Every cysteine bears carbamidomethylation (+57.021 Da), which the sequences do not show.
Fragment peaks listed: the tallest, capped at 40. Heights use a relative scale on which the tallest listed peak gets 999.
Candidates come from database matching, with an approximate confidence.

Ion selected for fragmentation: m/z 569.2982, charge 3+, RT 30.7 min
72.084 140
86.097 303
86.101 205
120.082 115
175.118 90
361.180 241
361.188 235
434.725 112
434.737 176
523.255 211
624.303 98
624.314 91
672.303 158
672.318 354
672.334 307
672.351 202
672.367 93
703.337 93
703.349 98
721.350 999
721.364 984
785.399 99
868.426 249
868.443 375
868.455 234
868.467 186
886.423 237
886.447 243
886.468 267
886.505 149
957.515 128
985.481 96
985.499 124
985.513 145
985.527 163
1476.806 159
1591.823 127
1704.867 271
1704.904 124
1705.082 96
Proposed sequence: RTGELDITVPTFSGGR
Assignment confidence: 90%
Lower-ranked matches: none close
Mods: none | Precursor error: -3.9 ppm | Intensity explained: 37% | Bonds covered: 6 of 15 | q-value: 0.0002 | From protein: C-domain type II peptide synthetase (Q8GMG2) | Residues: 280-295 | Taxon: Streptomyces globisporus | Order not shown by the fragments: R1-D6, I7-T8, F12-G15
Matched peaks: Imm-L/I (86.097) | Imm-F (120.082) | y1 (175.118) | y7++ (361.188) | b8-H2O++ (434.725) | y5 (523.255) | y6 (624.314) | b6 (672.334) | y7-H2O (703.349) | y7 (721.364) | b8-H2O (868.455) | b8 (886.468) | b9 (985.527)

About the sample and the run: Material from Streptomyces globisporus was analysed. Streptomyces isolates from the rhizosphere of wild medicinal plants are screened for novel bioactive compounds, with shotgun proteomics used to support discovery and characterization. Isolates were grown in ISP-4 broth for three days and their intracellular proteins were profiled. The sample: material: mycelium; setting: rhizosphere isolate of wild medicinal plants; medium: ISP-4 broth; time: 3 days growth; extract: intracellular proteins, tryptic digest. Proteins were subjected to digestion with trypsin. Source instrument: TripleTOF 5600.